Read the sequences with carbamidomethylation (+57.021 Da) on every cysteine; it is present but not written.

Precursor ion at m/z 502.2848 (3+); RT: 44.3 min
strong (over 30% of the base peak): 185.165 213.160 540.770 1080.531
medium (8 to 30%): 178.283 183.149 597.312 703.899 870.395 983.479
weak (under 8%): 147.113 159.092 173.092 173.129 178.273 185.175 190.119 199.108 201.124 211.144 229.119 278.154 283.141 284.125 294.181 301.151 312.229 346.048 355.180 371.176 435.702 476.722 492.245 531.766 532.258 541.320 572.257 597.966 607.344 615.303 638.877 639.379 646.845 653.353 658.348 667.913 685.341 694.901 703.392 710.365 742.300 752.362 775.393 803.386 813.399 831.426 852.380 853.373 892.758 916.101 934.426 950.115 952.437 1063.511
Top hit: VLVIPICFREMK [0.99]
PTMs: only the fixed ones | Molecular formula: C69H117N17O16S2 | Calculated mass: 1503.8306 Da | Precursor mass error: +1.3 ppm | Intensity explained: 75% | From protein: Leucine-rich repeat and calponin homology domain-containing protein 1 (LRCH1, Q9Y2L9) | Position in protein: 245-256 | Organism: Homo sapiens | Observed mass: 1503.833 Da
Assigned peaks:
ion	m/z
y1+	147.113
y2+	278.154
y5+	710.365
y6+	870.395
y6++	435.702
y7+	983.479
y7++	492.245
y8+	1080.531
y8++	540.770
y9++	597.312
y10++	646.845
y11++	703.392
b2+	213.160
b3+	312.229
y6-H2O+	852.380
y6-NH3+	853.373
y8-NH3+	1063.511
y8-H2O++	531.766
y8-NH3++	532.258
b9-NH3++	541.320
a2+	185.165
IP-CO internal	183.149
IP internal	211.144
PIC internal	371.176
PICFRE internal	803.386

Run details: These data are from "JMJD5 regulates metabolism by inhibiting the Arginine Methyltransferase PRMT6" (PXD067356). The study's record names Homo sapiens and Mus musculus. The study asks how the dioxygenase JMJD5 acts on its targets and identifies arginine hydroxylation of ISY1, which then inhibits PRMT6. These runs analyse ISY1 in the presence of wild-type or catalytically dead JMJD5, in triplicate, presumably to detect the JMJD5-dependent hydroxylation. Protein cleavage by trypsin. Setup: Orbitrap Fusion Lumos, HCD.